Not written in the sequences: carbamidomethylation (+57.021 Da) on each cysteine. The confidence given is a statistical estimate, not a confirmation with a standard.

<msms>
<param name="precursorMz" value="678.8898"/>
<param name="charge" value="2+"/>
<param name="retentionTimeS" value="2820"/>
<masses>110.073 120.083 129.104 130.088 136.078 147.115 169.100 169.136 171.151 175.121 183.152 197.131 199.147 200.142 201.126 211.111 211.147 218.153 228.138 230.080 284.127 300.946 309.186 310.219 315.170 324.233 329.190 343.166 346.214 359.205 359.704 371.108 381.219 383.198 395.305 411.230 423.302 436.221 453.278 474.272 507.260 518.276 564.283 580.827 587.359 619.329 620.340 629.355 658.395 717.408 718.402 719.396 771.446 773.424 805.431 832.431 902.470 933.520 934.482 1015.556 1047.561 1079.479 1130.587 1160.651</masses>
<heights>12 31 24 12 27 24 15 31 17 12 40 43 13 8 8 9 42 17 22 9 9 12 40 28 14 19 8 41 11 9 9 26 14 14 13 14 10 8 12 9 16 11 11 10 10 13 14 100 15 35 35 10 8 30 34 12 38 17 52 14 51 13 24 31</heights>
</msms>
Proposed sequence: VPLLESVTHYAK
ID confidence: 99%
Lower-ranked matches: nothing close
Modifications: none; Calculated mass: 1355.7449 Da; Error: +14.8 ppm; Matched intensity: 48%; Bonds covered: 11 of 11; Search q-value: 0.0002; Residues the ladder does not order: none
Annotation:
y1+: 147.12
y2+: 218.15
y3+: 381.22
y4+: 518.28
y5+: 619.33
y6+: 718.40
y6++: 359.70
y7+: 805.43
y8+: 934.48
y9+: 1047.56
y10+: 1160.65
y10++: 580.83
y11++: 629.36
b2+: 197.13
b3+: 310.22
b4+: 423.30
y1-H2O+: 129.10
y1-NH3+: 130.09
y2-H2O+: 200.14
y2-NH3+: 201.13
a2+: 169.14
a4+: 395.31
int(PLL): 324.23
int(PLLE): 453.28
immonium H: 110.07
immonium Y: 136.08
Further peaks fit a co-eluting peptide: LNDLEDALQQAK (2+, m/z 679.36): b2+ 228.14, b3+ 343.17, y3+ 346.21, y4+ 474.27, y5+ 587.36, y6+ 658.40, y7+ 773.42, y8+ 902.47, y9+ 1015.56, y10+ 1130.59

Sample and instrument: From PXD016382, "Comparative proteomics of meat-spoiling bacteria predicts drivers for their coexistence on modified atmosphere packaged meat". Conditions of this sample: material: bacterial cells; medium: meat simulation medium; time: exponential growth phase. Enzyme: trypsin. Mass spectrometer: Q Exactive HF-X. Fragmentation method: HCD.